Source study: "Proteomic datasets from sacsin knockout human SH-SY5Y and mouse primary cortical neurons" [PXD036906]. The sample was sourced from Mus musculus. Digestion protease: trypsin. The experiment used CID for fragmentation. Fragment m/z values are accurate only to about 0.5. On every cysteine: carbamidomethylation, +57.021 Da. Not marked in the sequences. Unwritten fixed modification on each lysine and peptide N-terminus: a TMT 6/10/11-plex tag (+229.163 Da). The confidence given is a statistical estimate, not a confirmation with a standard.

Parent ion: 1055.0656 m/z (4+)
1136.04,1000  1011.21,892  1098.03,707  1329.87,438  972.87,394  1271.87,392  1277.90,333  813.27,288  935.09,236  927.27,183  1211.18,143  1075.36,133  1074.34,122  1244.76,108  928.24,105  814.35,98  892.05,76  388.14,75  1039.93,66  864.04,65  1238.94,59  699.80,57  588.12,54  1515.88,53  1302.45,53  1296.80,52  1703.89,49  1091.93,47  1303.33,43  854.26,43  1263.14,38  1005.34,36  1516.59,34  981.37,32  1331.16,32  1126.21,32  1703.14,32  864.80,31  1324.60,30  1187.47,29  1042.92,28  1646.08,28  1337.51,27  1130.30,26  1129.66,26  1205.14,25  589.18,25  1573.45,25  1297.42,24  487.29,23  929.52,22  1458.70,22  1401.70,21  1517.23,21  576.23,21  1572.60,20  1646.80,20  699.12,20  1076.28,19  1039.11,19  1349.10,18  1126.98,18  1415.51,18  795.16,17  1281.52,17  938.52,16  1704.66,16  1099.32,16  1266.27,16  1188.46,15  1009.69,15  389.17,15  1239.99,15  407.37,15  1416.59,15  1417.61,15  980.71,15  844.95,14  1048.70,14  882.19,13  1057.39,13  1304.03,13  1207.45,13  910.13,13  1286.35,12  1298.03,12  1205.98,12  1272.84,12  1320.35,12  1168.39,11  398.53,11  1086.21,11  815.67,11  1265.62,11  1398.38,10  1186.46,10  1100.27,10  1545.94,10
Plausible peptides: {"RLNSKPQDLTDAYGPPSNFLEIDIFNPQTVGVGR": "99%"}
PTMs: only the fixed ones; Formula: C183[13C]8H300N48[15N]2O57; Error: +0.2 ppm; Share of listed intensity explained: 60%; Backbone bonds with an ion: 12 of 33; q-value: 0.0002; Protein's organism: Mus musculus; Measured neutral mass: 4216.233 Da; Order taken from the database: L2-D11, A12-E21, P27-Q28, G31-V32, G33-R34
Peak identities:
mz,ion
388.14,y4
389.17,y4 M+1
588.12,y6
589.18,y6 M+1
813.27,y8
814.35,y8 M+1
864.04,b11^2+
927.27,y9
928.24,y9 M+1
935.09,b21^3+
972.87,b22^3+
1011.21,b23^3+
1074.34,y10
1136.04,b26^3+
1187.47,y11
1188.46,y11 M+1
1244.76,b29^3+
1277.90,y33^3+
1302.45,y12
1303.33,y12 M+1
1329.87,b32^3+